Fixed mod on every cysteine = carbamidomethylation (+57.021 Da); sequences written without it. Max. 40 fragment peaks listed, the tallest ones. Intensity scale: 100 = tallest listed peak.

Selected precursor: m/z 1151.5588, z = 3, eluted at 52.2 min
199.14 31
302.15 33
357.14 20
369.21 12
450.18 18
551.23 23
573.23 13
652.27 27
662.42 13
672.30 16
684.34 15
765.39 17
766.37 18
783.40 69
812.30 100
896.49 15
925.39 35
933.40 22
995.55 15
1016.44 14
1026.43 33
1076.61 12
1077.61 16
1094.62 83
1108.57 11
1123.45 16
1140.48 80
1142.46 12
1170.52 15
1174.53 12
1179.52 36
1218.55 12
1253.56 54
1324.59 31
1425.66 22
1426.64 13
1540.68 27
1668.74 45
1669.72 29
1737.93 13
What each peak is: y6 at 812.30, b11 at 1094.62, y9 at 1140.48, y10 at 1253.56, y15 at 1668.74, y22 2+ at 1179.52, y7 at 925.39, y8 at 1026.43, y11 at 1324.59, b2 at 199.14, y5 at 652.27, y13 at 1540.68, y4 at 551.23, y12 at 1425.66, int(PGSD) at 357.14, y3 at 450.18, b11-H2O iso1 at 1077.61, y9-NH3 at 1123.45, y22-H2O 2+ at 1170.52, b10 at 995.55, b7-H2O at 662.42, int(PATV) at 369.21, b11-H2O at 1076.61
Candidates:
#1 VVIPATVSNNVPGSDFSVGADTALNTICTTCDR picked at isotope +1	90%
Mods: only the fixed ones | Theoretical neutral mass: 3450.6395 Da | Explained intensity: 69% | Bonds covered: 15 of 32 | Neutral mass: 3451.655 Da (M+1 peak) | Order taken from the database: I3-N10, P12-V18, G19-A20, C31-R33

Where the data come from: Sampled organism(s): Homo sapiens. Recorded for this sample: run type: fraction series; material: cell lysate tryptic digest; method: 2D SCX-RP UHPLC-MS/MS, short gradients; fraction: SCX flow-through. Fragmentation: HCD.